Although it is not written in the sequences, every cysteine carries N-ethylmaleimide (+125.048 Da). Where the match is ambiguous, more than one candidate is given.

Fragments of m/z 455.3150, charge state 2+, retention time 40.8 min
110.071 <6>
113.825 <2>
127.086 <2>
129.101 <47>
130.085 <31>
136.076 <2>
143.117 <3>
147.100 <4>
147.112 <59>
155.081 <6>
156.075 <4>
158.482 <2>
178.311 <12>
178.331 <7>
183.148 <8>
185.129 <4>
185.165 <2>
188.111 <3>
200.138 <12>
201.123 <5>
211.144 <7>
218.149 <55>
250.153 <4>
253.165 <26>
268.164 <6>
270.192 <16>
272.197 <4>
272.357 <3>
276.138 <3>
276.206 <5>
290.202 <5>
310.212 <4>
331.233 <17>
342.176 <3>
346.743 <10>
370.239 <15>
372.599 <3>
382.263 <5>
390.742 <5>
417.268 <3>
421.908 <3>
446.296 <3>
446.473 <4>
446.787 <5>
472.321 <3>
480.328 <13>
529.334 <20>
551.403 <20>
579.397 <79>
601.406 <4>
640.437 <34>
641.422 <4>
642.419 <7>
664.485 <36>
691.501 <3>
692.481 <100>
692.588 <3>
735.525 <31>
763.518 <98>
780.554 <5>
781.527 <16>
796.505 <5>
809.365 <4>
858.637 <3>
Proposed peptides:
- LRPLVLAK [secure, 99%]
Calculated mass: 908.6171 Da | Mass error: -1.8 ppm | Backbone bonds with an ion: 6 of 7 | Residues the ladder does not order: L1-R2
Annotated peaks:
692.481 → b6
763.518 → b7
579.397 → b5
147.112 → y1
218.149 → y2
129.101 → y1-H2O
664.485 → a6
640.437 → y6
735.525 → a7
130.085 → y1-NH3
253.165 → b2-NH3
551.403 → a5
331.233 → y3
270.192 → b2
480.328 → b4
200.138 → y2-H2O
346.743 → b6²⁺
183.148 → internal-PL-CO
211.144 → internal-PL
290.202 → b5²⁺
382.263 → b7²⁺
201.123 → y2-NH3
272.197 → y5²⁺
310.212 → internal-PLV
185.129 → internal-LA

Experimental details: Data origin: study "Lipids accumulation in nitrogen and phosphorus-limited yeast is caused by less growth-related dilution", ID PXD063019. The study covers Yarrowia lipolytica and Rhodotorula toruloides. Recorded for this sample: strain: IFO0880; material: cells; method: label-free data-dependent acquisition, Orbitrap Fusion Lumos. The proteins underwent trypsin digestion. The peptide ions were fragmented by HCD.